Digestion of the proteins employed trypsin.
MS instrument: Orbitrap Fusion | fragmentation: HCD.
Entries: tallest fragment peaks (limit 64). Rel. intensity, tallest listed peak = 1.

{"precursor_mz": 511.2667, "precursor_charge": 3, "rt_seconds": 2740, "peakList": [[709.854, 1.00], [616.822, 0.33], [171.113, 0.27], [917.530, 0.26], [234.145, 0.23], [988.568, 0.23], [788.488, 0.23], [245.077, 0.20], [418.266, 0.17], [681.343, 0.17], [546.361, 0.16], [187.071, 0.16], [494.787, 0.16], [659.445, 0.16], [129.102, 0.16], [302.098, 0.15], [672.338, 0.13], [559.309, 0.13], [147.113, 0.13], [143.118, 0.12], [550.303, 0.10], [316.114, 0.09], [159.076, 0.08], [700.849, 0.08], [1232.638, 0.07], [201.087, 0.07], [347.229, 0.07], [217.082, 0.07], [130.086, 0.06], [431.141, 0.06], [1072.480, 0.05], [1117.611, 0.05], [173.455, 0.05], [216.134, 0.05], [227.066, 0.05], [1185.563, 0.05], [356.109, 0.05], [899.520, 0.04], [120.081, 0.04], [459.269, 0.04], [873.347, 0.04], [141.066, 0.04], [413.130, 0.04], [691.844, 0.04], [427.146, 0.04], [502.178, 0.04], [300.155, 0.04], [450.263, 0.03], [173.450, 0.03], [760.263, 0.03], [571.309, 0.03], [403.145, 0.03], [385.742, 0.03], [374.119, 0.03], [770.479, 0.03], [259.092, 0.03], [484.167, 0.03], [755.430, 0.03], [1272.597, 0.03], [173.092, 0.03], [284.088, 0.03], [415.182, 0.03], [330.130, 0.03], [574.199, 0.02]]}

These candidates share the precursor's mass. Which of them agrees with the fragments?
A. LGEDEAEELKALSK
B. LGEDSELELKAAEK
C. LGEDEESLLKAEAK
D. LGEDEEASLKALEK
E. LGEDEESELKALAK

(A)
Ion types: b and y; matched: 22 for A, 10 for B, 12 for C, 13 for D and 12 for E.

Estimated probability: 99%
Peak labels: y1-H2O (129.102), y1-NH3 (130.086), a2 (143.118), y1 (147.113), int(GE-CO) (159.076), b2 (171.113), int(EA-CO) (173.092), int(GE) (187.071), int(EA) (201.087), y2-H2O (216.134), int(ED-CO) (217.082), int(ED-H2O) (227.066), y2 (234.145), int(ED) (245.077), int(EE) (259.092), int(GED-H2O) (284.088), b3 (300.155), int(GED) (302.098), int(DEA) (316.114), int(EAE) (330.130), y3 (347.229), int(EDE-H2O) (356.109), int(EDE) (374.119), y7-H2O++ (385.742), b4 (415.182), y4 (418.266), int(GEDE) (431.141), y8-H2O++ (450.263), y8++ (459.269), y9++ (494.787), y5 (546.361), y10-H2O++ (550.303), y10++ (559.309), y11++ (616.822), y6 (659.445), y12-H2O++ (672.338), y12++ (681.343), y13-H2O++ (700.849), y13++ (709.854), y7-H2O (770.479), y7 (788.488), b8 (873.347), y8-H2O (899.520), y8 (917.530), y9 (988.568), y10 (1117.611), b11 (1185.563), y11 (1232.638)